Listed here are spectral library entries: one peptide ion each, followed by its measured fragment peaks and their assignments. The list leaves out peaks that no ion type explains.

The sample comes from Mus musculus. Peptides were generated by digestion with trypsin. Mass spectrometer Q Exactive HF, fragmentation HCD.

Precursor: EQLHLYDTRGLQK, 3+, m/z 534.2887
101.072 (I=18) "immonium Q";
102.055 (I=16) "a_1";
110.072 (I=63) "immonium H";
129.102 (I=73) "y_1-H2O";
130.086 (I=48) "y_1-NH3";
136.076 (I=46) "immonium Y";
147.113 (I=60) "y_1";
223.155 (I=22) "internal LH-CO";
240.098 (I=21) "b_2-H2O";
241.082 (I=7) "b_2-NH3";
251.150 (I=40) "internal LH";
258.109 (I=18) "b_2";
258.144 (I=6) "y_2-NH3";
351.716 (I=100) "y_6++";
364.233 (I=6) "internal LHL";
428.259 (I=13) "internal TRGL";
490.241 (I=22) "b_4-H2O";
490.758 (I=8) "y_8++";
491.741 (I=9) "b_8-H2O++";
508.252 (I=10) "b_4";
528.276 (I=24) "parent-H2O+++";
528.617 (I=29) "parent-NH3+++";
529.244 (I=9) "internal HLYD";
547.308 (I=18) "y_9++";
598.299 (I=7) "b_10-H2O++";
603.326 (I=10) "b_5-H2O";
615.833 (I=25) "y_10++";
621.334 (I=7) "b_5";
654.846 (I=10) "b_11-H2O++";
655.328 (I=10) "b_11-NH3++";
663.858 (I=10) "y_11-NH3++";
672.373 (I=10) "y_11++";
702.423 (I=9) "y_6";
718.870 (I=10) "b_12-H2O++";
719.364 (I=12) "b_12-NH3++";
727.879 (I=20) "b_12++";
881.410 (I=20) "b_7-H2O";
899.424 (I=11) "b_7";
980.516 (I=16) "y_8";
1093.603 (I=11) "y_9"
Probability: 99%

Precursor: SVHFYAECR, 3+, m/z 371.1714
102.055 (I=7) "immonium E";
110.072 (I=45) "immonium H";
112.087 (I=5) "immonium R-NH3";
120.081 (I=100) "immonium F";
136.076 (I=27) "immonium Y";
158.092 (I=6) "y_1-NH3";
159.113 (I=10) "a_2";
175.119 (I=16) "y_1";
195.087 (I=16) "y_3-H2O++";
261.105 (I=3) "y_2-NH3";
278.128 (I=25) "y_2";
306.156 (I=6) "b_3-H2O";
324.167 (I=16) "b_3";
389.160 (I=8) "y_3-H2O";
407.169 (I=21) "y_3";
463.204 (I=3) "y_7++";
471.237 (I=8) "b_4";
478.207 (I=16) "y_4";
641.272 (I=3) "y_5";
788.335 (I=7) "y_6"
Probability: 99%

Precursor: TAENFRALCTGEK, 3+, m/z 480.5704
102.055 (I=27) "immonium E";
112.087 (I=4) "immonium R-NH3";
120.081 (I=27) "immonium F";
129.102 (I=49) "y_1-H2O";
129.112 (I=4) "immonium R";
130.086 (I=36) "y_1-NH3";
145.097 (I=100) "a_2";
147.113 (I=66) "y_1";
155.081 (I=7) "b_2-H2O";
173.092 (I=41) "b_2";
258.145 (I=17) "y_2-H2O";
276.156 (I=7) "y_2";
333.176 (I=11) "y_3";
434.222 (I=6) "y_4";
512.766 (I=9) "y_9++";
537.234 (I=11) "y_5";
569.787 (I=29) "y_10++";
625.307 (I=16) "y_11-H2O++";
625.800 (I=17) "y_11-NH3++";
634.307 (I=73) "y_11++";
660.815 (I=4) "y_12-H2O++";
669.825 (I=50) "y_12++";
721.354 (I=6) "y_7";
1164.550 (I=5) "b_11"
Probability: 99%